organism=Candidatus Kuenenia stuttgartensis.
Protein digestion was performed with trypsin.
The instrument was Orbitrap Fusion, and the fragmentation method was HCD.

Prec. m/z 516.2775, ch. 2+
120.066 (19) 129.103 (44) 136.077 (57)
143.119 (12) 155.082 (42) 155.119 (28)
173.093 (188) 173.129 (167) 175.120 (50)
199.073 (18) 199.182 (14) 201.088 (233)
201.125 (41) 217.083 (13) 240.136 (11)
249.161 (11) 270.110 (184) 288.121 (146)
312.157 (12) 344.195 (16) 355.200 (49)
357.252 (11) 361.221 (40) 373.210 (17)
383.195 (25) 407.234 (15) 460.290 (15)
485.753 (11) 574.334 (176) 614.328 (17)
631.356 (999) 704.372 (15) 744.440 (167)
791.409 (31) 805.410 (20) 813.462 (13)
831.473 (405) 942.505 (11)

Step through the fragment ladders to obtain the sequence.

The precursor has m/z 516.2775 and charge 2+, which gives a neutral mass of 1030.540 Da.

The y series is read from the C-terminus and starts from water plus a proton (19.018):
y1 175.120: +156.102 = R
y3 361.221: +186.101 = a mass that would fit S + V
y4 460.290: +99.069 = V
y ion 574.334: +114.044 = possibly N, or G + G
y ion 631.356: +57.022 = G
y ion 744.440: +113.084 = L/I
y ion 831.473: +87.033 = S
Mass difference, last y ion to MH+: 200.07 = a mass that would fit A + E

b ions read from the N-terminal end; the starting point is a proton (1.007):
b2 201.088: +200.081 = a mass that would fit A + E
b3 288.121: +87.033 = S

Result: [gap 200.081]SLG[gap 114.044]V[gap 186.101]R, incomplete where a mass is shown. Each L may be isoleucine.

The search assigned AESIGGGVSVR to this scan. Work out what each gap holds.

200.081: AE, 200.080 by calculation
114.044: GG, 114.043 by calculation
186.101: SV, 186.100 by calculation
Peptide mass: 1030.541 Da (calculated).

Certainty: almost certain, 99%
Peak identities: a2 = 173.093; int. SI-CO = 173.129; y1 = 175.120; int. ES-H2O = 199.073; b2 = 201.088; int. SI = 201.125; int. ES = 217.083; b3-H2O = 270.110; b3 = 288.121; y3-NH3 = 344.195; y3 = 361.221; b4-H2O = 383.195; y9-H2O++ = 407.234; y4 = 460.290; y6 = 574.334; y7-NH3 = 614.328; y7 = 631.356; y8 = 744.440; y9-H2O = 813.462; y9 = 831.473; y10-H2O = 942.505